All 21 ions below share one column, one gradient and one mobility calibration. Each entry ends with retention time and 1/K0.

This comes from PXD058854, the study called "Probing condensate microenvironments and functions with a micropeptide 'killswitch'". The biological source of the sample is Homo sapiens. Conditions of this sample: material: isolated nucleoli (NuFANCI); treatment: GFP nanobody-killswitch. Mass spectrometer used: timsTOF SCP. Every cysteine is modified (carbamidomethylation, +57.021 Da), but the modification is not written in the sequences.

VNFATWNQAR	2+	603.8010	31.0	0.903
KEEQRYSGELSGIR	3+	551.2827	18.2	0.798
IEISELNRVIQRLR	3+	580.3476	44.3	0.849
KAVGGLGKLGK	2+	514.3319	14.3	0.859
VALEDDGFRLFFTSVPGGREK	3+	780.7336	49.6	0.992
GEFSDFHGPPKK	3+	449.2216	17.8	0.704
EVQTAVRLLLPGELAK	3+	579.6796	45.3	0.891
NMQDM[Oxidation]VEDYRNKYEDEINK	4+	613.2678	31.0	0.865
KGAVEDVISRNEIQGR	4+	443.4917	23.7	0.754
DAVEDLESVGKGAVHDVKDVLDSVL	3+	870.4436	62.9	1.019
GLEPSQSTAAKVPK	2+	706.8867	17.5	1.001
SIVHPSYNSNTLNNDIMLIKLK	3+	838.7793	43.4	0.990
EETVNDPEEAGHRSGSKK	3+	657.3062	11.0	0.853
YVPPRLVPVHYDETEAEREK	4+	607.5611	28.6	0.850
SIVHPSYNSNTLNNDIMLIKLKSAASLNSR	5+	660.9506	43.8	0.908
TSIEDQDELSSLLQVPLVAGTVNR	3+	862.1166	60.6	1.088
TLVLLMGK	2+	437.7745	39.8	0.784
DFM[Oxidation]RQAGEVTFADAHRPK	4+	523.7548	22.6	0.756
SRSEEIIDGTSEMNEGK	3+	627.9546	21.8	0.906
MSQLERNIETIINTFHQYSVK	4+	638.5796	61.0	0.888
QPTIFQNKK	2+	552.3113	16.6	0.872